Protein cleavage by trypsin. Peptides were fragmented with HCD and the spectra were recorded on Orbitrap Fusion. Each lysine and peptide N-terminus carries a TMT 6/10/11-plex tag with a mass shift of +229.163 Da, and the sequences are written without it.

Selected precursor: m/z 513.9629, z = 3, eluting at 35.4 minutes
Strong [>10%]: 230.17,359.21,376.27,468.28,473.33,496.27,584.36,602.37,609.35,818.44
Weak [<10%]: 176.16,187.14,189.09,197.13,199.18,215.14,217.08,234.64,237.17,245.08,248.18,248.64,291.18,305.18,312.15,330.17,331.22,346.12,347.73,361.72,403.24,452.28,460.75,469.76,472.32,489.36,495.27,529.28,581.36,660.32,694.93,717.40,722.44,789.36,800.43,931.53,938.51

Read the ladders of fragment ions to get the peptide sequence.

For the precursor at m/z 513.9629 in charge state 3+, the neutral mass is 1538.867 Da.

y series read C-terminus first; origin at water plus a proton (19.018):
y1 376.27: +357.25 = K(+229.16)
y2 473.33: +97.06 = P
y3 602.37: +129.04 = E
y4 717.40: +115.03 = D
y5 818.44: +101.04 = T
y6 931.53: +113.09 = L/I
From the final y ion to the full peptide (MH+): 608.34 = a gap (residues unknown)

The b ladder begins at 1.007 (a proton) and is read from the N-terminus:
b1 359.21: +358.20 = E with the terminal +229.16
b2 496.27: +137.06 = H
b3 609.35: +113.08 = L/I
b4 722.44: +113.09 = L/I
b6 938.51: +216.07 = perhaps D + T, or E + S (order unknown)
Remaining mass between the last b ion and MH+ - H2O: 583.35 = a gap (residues unknown)

Peptide match EHIITDEPK; calc. mass 1538.871 Da. The mass differences alone cannot distinguish L from I.

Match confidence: 99%
Peak identities:
int. IT-28: 187.14
int. TD-28: 189.09
int. IT-18: 197.13
int. IT: 215.14
int. TD: 217.08
cleaved tag: 230.17
y2^2+: 237.17
int. DE: 245.08
b2^2+: 248.64
b3^2+: 305.18
int. ITD-18: 312.15
int. ITD: 330.17
a1: 331.22
int. TDE: 346.12
b1: 359.21
b4^2+: 361.72
y1: 376.27
b5-18^2+: 403.24
b6-18^2+: 460.75
a2: 468.28
b6^2+: 469.76
y2: 473.33
b2: 496.27
a3: 581.36
y3-18: 584.36
y3: 602.37
b3: 609.35
y4: 717.40
b4: 722.44
y5-18: 800.43
y5: 818.44
y6: 931.53
b6: 938.51